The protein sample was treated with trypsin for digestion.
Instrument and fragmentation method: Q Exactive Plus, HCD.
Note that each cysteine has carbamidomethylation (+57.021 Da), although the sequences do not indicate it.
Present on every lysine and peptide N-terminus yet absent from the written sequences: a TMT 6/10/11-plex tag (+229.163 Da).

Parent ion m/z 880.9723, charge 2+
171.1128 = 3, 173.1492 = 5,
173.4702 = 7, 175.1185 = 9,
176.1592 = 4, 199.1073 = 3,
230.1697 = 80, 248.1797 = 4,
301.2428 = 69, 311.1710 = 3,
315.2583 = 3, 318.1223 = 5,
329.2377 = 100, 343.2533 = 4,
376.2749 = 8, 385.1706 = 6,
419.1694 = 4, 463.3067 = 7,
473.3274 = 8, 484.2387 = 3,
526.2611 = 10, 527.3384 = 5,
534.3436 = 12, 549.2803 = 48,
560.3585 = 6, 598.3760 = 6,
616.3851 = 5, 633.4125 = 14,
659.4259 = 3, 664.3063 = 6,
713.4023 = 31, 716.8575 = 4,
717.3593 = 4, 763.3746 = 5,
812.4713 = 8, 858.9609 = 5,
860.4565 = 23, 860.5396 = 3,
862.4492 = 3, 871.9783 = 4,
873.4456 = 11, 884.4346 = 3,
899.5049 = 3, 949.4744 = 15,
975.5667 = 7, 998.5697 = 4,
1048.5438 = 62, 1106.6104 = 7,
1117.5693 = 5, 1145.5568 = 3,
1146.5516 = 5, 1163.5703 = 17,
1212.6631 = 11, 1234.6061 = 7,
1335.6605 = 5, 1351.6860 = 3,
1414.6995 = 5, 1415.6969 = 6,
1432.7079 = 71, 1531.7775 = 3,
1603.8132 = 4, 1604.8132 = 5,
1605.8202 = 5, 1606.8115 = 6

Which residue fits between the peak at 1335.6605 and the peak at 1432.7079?
The match is proline (P): gap 97.0474, residue mass 97.0528.

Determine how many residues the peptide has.
Peptide length = 14 residues.

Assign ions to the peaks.
175.1185 y1, 549.2803 y4, 664.3063 y5, 763.3746 y6, 862.4492 y7, 949.4744 y8, 1048.5438 y9, 1163.5703 y10, 1234.6061 y11, 1335.6605 y12, 1432.7079 y13, 716.8575 y13++, 329.2377 b1, 527.3384 b3, 598.3760 b4, 713.4023 b5, 812.4713 b6, 899.5049 b7, 998.5697 b8, 1212.6631 b10, 318.1223 y2-NH3, 419.1694 y3-NH3, 1145.5568 y10-H2O, 1146.5516 y10-NH3, 1414.6995 y13-H2O, 301.2428 a1, 171.1128 int PT-CO, 199.1073 int PT, 385.1706 int PTAN[Deamidated], 484.2387 int PTAN[Deamidated]V, 230.1697 tag ion, 717.3593 y13++ 13C, 1415.6969 y13-H2O 13C

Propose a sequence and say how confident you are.
VPTAN[Deamidated]VSVVDLTCR, confident

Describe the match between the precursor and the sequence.
Against the calculated m/z of 880.9743, the error is -2.3 ppm.

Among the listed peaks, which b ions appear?
b1, b3, b4, b5, b6, b7, b8 and b10.